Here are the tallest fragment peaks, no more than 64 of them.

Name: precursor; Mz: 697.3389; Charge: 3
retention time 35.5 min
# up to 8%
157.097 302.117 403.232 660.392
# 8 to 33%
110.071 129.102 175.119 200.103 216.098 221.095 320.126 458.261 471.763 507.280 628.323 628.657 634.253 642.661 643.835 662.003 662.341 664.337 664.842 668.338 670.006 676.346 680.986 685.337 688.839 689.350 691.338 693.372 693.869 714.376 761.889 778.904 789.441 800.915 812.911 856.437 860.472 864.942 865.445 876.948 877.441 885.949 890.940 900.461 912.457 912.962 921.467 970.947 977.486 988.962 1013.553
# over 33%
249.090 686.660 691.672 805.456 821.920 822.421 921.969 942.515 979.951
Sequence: no peptide assigned

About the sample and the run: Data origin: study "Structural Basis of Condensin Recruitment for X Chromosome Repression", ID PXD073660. The biological material was derived from Caenorhabditis elegans. Experimental condition: treatment: BS3 cross-linking; dose: 0.5 mM BS3; extract: in-gel trypsin digest of cross-linked bands. Proteins were digested with trypsin. The peptides were measured on Orbitrap Ascend.